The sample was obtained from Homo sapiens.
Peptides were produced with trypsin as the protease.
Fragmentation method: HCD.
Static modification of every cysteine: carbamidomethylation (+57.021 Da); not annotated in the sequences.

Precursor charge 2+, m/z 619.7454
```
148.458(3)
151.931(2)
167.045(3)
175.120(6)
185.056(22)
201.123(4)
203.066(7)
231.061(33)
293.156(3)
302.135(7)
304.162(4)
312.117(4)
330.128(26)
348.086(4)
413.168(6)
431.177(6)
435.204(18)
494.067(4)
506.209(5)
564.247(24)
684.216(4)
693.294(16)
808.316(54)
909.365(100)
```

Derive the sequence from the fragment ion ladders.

Precursor m/z = 619.7454, charge = 2+, neutral mass = 1237.476 Da.

Series: y; read from: C-terminus; start: water plus a proton (19.018):
y1 175.120: +156.102 = R
y2 304.162: +129.042 = E
y3 435.204: +131.042 = M
y4 564.247: +129.043 = E
y5 693.294: +129.047 = E
y6 808.316: +115.022 = D
y7 909.365: +101.049 = T
Mass difference, last y ion to MH+: 329.12 = a gap of unknown composition

Starting from a proton (1.007), the b series reads from the N-terminus:
b2 231.061: +230.054 = a gap consistent with D + D
b3 330.128: +99.067 = V
b4 431.177: +101.049 = T

From these steps alone: [230.054]VTDEEMER.

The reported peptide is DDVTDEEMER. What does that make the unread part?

- DD: calculated 230.054, observed 230.054
The whole peptide comes to 1237.477 Da, against 1237.476 measured.

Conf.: firm
Ion assignments:
ion	m/z
y(1)	175.120
int VT	201.123
a(2)	203.066
b(2)	231.061
a(3)	302.135
y(2)	304.162
b(3)-H2O	312.117
b(3)	330.128
b(4)-H2O	413.168
b(4)	431.177
y(3)	435.204
y(4)	564.247
y(5)	693.294
y(6)	808.316
y(7)	909.365